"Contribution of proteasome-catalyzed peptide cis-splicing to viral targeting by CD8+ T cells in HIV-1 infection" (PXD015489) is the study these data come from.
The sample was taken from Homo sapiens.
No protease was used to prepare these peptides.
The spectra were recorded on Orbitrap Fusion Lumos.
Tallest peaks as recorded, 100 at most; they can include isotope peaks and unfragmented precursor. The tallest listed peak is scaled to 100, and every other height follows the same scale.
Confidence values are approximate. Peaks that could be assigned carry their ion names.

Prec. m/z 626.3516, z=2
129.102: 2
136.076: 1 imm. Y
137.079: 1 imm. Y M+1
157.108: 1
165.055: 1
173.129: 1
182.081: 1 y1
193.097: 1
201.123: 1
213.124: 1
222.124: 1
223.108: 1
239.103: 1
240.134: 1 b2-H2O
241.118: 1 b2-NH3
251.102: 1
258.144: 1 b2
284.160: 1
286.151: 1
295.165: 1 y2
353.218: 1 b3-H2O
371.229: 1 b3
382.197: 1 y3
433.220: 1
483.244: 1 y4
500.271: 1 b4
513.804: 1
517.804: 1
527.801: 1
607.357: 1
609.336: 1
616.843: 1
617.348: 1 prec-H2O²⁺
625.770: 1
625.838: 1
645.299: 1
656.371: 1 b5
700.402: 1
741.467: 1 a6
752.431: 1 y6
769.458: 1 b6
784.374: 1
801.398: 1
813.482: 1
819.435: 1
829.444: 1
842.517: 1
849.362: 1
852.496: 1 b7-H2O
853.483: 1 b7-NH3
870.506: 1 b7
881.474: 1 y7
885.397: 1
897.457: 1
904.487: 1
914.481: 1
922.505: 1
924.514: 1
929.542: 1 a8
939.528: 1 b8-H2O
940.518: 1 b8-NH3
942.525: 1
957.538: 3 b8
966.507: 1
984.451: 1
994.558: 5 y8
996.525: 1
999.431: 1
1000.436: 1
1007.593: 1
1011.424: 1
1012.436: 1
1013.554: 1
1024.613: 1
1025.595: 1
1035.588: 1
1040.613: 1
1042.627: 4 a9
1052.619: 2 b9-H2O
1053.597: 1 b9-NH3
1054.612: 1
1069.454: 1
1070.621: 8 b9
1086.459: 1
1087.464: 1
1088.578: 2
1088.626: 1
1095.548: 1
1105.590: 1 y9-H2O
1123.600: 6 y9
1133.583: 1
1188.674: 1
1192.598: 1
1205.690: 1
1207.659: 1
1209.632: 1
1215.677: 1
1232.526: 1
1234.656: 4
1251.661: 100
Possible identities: {"KELERLTSLY": "confident, 99%"}
Modifications: none; Formula: C56H94N14O18; Calculated mass: 1250.6871 Da; Share of listed intensity explained: 24%; Protein: DnaJ homolog subfamily B member 14 (DNAJB14, Q8TBM8); Order not fixed by the main ion series: none